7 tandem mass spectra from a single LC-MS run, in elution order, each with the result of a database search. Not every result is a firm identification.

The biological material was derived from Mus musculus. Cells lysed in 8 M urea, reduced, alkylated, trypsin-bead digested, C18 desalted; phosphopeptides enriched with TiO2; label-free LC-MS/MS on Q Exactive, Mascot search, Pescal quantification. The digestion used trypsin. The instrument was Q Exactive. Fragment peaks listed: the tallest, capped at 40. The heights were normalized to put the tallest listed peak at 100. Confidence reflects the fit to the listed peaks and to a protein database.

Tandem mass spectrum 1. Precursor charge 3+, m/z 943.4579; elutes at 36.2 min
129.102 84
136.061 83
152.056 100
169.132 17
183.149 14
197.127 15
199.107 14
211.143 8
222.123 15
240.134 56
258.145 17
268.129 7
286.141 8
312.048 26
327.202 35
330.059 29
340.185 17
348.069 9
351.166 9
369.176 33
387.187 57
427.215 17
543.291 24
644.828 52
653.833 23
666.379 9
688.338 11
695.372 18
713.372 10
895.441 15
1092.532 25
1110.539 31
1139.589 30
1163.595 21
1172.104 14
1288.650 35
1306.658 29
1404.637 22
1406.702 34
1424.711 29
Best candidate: EKEPTKPLESPTSPVSNETTS[+79.9663]SFKK
Reliability: 25%
Other possibilities: EKEPTKPLESPTSPVSNETTSS[+79.9663]FKK (25%); EKEPTKPLESPTSPVSNET[+79.9663]TSSFKK (10%); EKEPTKPLESPTSPVSNETT[+79.9663]SSFKK (10%)
Localization is not certain.
Peak identities for the first candidate:
129.102,y1-H2O
240.134,b2-H2O
258.145,b2
268.129,SPT-H2O internal
286.141,SPT internal
327.202,PTK internal
340.185,PLE internal
369.176,b3-H2O
387.187,b3
427.215,PLES internal
653.833,y12-H3PO4²⁺
666.379,PTKPLE internal
695.372,b6-H2O
713.372,b6
1110.539,y10-H3PO4
1139.589,b10
1306.658,y12-H3PO4
1404.637,y12
1406.702,b13-H2O
1424.711,b13

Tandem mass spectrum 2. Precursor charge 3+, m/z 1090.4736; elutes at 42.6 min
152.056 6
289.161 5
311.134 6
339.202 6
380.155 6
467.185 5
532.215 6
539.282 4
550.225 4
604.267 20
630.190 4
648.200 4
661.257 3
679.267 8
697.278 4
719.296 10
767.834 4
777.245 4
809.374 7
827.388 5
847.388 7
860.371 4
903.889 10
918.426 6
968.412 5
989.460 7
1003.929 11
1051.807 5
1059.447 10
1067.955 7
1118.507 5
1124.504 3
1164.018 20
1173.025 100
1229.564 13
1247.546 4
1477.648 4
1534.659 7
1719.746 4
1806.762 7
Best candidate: QAQSS[+79.9663]TEIPLQAESGQGTEEEAAKDGEENR
Reliability: 45%
Other possibilities: QAQS[+79.9663]STEIPLQAESGQGTEEEAAKDGEENR (40%); QAQSST[+79.9663]EIPLQAESGQGTEEEAAKDGEENR (15%)
Localization is not certain.
From protein: A-kinase anchor protein 12 (Akap12, Q9WTQ5)
Peak identities for the first candidate:
289.161,y2
311.134,b3-NH3
339.202,PLQ internal
539.282,PLQAE internal
604.267,y5
719.296,y6
767.834,y14²⁺
827.388,b8-H3PO4
847.388,y7
860.371,y16²⁺
903.889,y17²⁺
918.426,y8
968.412,y18²⁺
989.460,y9
1003.929,y19²⁺
1059.447,y20-NH3²⁺
1067.955,y20²⁺
1118.507,y10
1124.504,y21²⁺
1164.018,y22-H2O²⁺
1173.025,y22²⁺
1229.564,y23²⁺
1247.546,y11
1477.648,y13
1534.659,y14
1719.746,y16
1806.762,y17

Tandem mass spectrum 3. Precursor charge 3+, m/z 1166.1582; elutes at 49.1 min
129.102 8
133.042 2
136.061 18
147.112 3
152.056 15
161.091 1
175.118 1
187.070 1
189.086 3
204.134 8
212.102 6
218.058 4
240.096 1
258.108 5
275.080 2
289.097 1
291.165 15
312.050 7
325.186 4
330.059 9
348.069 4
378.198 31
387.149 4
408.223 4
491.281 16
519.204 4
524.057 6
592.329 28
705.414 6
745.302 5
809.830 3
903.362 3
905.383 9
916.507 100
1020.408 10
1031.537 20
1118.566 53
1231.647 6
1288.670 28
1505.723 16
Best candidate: STSENKEEDM[+15.9949]LS[+79.9663]GTEADAGC[+57.0215]GLSDPNLTLSSGK
Reliability: 70%
Other possibilities: STSENKEEDM[+15.9949]LSGT[+79.9663]EADAGC[+57.0215]GLSDPNLTLSSGK (25%)
Localization is not certain.
From protein: Leucine-rich repeat-containing protein 47 (Lrrc47, Q505F5)
Peak identities for the first candidate:
129.102,y1-H2O
133.042,imm. C(cam)
147.112,y1
161.091,a2
187.070,AD internal
189.086,b2
204.134,y2
212.102,PN internal
218.058,GC[+57.0215] internal
258.108,b3-H2O
275.080,GC[+57.0215]G internal
289.097,AGC[+57.0215] internal
291.165,y3
325.186,PNL internal
378.198,y4
387.149,b4-H2O
491.281,y5
519.204,b5
592.329,y6
705.414,y7
905.383,b8
916.507,y9
1020.408,b9
1031.537,y10
1118.566,y11
1231.647,y12
1288.670,y13
1505.723,y15

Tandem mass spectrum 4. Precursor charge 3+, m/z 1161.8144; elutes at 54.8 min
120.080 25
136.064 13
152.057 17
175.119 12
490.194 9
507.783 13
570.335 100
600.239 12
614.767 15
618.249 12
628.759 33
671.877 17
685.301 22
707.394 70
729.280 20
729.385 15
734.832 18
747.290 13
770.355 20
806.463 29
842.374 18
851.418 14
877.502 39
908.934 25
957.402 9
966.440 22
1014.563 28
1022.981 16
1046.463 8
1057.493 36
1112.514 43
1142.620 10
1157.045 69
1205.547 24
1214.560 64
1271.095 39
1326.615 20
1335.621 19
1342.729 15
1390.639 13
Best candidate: GTFS[+79.9663]DQELDAQS[+79.9663]LDDEDDSLQHAVHPALNR
Reliability: 70%
Other possibilities: GT[+79.9663]FSDQELDAQS[+79.9663]LDDEDDSLQHAVHPALNR (25%)
Localization is not certain.
From protein: SLAIN motif-containing protein 2 (Slain2, Q8CI08)
Peak identities for the first candidate:
120.080,imm. F
175.119,y1
490.194,b5-H3PO4
507.783,y9²⁺
570.335,y5
618.249,b6-H3PO4
671.877,y12²⁺
707.394,y6
729.385,y13²⁺
747.290,b7-H3PO4
806.463,y7
851.418,y15²⁺
877.502,y8
908.934,y16²⁺
966.440,y17²⁺
1014.563,y9
1022.981,y18²⁺
1057.493,y19-H3PO4²⁺
1142.620,y10
1157.045,y21-H3PO4²⁺
1214.560,y22-H3PO4²⁺
1271.095,y23-H3PO4²⁺
1335.621,y24-H3PO4²⁺
1342.729,y12

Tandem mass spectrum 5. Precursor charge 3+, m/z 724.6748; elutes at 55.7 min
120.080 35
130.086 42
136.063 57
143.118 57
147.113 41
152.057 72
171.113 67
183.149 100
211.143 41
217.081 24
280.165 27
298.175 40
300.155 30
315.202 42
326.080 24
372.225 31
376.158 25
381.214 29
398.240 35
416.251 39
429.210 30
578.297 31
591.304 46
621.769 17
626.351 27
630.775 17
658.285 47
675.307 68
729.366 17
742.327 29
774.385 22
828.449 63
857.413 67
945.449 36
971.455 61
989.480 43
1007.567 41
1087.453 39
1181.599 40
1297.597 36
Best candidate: VAEFNNVTPLSEEEVTS[+79.9663]VK
Reliability: 95%
Other possibilities: VAEFNNVTPLSEEEVT[+79.9663]SVK (5%)
Localization is not certain.
Monoisotopic mass: 2171.0035 Da; Mass error: -0.4 ppm; Explained intensity: 59%; Cleavages seen: 8 of 18; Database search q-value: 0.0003; From protein: Microtubule-associated protein 4 (Map4, P27546); Order not fixed by the main ion series: V1-A2, F4-N6, P9-L10, S11-E13, E14-V18
Peak identities for the first candidate:
120.080,imm. F
130.086,y1-NH3
143.118,a2
147.113,y1
171.113,b2
183.149,PL-CO internal
211.143,PL internal
217.081,SE internal
280.165,VTP-H2O internal
298.175,VTP internal
300.155,b3
315.202,y3-H3PO4
416.251,y4-H3PO4
429.210,b4-H2O
658.285,b6-NH3
675.307,b6
742.327,y6
774.385,b7
857.413,b8-H2O
989.480,y9-H3PO4
1087.453,y9
1297.597,y11

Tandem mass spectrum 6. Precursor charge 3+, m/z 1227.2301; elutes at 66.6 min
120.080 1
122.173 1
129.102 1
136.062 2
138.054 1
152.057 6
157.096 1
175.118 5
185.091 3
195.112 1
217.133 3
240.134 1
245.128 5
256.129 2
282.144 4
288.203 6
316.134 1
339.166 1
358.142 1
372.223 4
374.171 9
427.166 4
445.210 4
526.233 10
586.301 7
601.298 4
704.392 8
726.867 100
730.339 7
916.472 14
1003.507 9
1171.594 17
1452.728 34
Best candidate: QVM[+15.9949]S[+79.9663]VVQDEESGLPFEAGVEPPSPASPDSVTELR
Reliability: 40%
Other possibilities: QVM[+15.9949]SVVQDEES[+79.9663]GLPFEAGVEPPSPASPDSVTELR (20%)
Localization is not certain.
Peak identities for the first candidate:
120.080,imm. F
129.102,GV-CO internal
157.096,GV internal
175.118,y1
185.091,PS internal
195.112,PP internal
217.133,PF-CO internal
245.128,PF internal
256.129,SPA internal
282.144,PPS internal
288.203,y2
358.142,b3-NH3
374.171,PFE internal
445.210,PFEA internal
586.301,y11²⁺
601.298,PFEAGV internal
704.392,y6
726.867,y14²⁺
916.472,y8
1003.507,y9
1171.594,y11
1452.728,y14

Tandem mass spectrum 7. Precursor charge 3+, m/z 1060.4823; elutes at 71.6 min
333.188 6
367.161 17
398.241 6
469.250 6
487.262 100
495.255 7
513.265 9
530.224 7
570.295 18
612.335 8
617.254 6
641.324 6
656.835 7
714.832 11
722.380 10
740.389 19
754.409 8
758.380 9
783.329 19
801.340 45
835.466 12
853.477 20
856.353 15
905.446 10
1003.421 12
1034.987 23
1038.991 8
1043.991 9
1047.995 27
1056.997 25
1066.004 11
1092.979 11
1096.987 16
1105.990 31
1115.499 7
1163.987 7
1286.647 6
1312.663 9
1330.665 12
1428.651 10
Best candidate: VALGDGVQLPPGDYSTT[+79.9663]PGGTLFSTT[+79.9663]PGGTR
Reliability: 35%
Other possibilities: VALGDGVQLPPGDYS[+79.9663]TTPGGTLFSTT[+79.9663]PGGTR (25%); VALGDGVQLPPGDYST[+79.9663]TPGGTLFSTT[+79.9663]PGGTR (10%); VALGDGVQLPPGDY[+79.9663]STTPGGTLFSTT[+79.9663]PGGTR (5%)
Localization is not certain.
Peak identities for the first candidate:
333.188,y3
367.161,PPGD internal
398.241,GVQL internal
469.250,y5-H2O
487.262,y5
495.255,b6-H2O
513.265,b6
530.224,PPGDY internal
570.295,y6-H3PO4
612.335,b7
617.254,PPGDYS internal
714.832,y14²⁺
722.380,b8-H2O
740.389,b8
758.380,y8-H3PO4
835.466,b9-H2O
853.477,b9
856.353,y8
905.446,y9-H3PO4
1003.421,y9
1163.987,y22²⁺
1330.665,y14-H3PO4
1428.651,y14